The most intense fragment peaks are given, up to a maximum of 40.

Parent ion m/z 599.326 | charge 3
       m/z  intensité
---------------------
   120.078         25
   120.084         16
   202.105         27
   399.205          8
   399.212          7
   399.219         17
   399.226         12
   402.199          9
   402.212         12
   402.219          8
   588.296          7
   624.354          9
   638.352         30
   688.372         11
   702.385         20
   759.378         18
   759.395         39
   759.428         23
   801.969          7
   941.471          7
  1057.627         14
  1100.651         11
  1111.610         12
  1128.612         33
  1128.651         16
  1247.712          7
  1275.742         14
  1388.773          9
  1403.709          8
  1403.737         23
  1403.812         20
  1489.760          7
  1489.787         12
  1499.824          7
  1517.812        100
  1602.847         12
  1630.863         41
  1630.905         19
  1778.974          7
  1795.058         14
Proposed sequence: ERFLNRAAVAFQNLF
Reliability: 90%
PTMs: none
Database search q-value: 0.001
Protein's organism: Homo sapiens
Peak identities: b9 = 1057.63 | b10 = 1128.61 | b11 = 1275.74 | b11²⁺ = 638.35 | b12 = 1403.74 | b12²⁺ = 702.39 | b13 = 1517.81 | b13²⁺ = 759.40 | b14 = 1630.86 | b8-NH3 = 941.47 | b10-NH3 = 1111.61 | b13-H2O = 1499.82 | a11 = 1247.71 | a13 = 1489.79 | imm. F = 120.08

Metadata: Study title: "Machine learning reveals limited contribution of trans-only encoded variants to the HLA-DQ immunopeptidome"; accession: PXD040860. The sample under study is from Homo sapiens. Sample conditions: run type: fraction series; strain: IHW09013; material: HLA-homozygous B lymphoblastoid cells; medium: RPMI with 15% fetal bovine serum and sodium pyruvate; extract: HLA-DQ-bound peptides (SPVL3 antibody affinity eluate); fraction: RP-HPLC fraction 26. These peptides were analyzed without prior protease digestion. Acquisition instrument: TripleTOF 5600.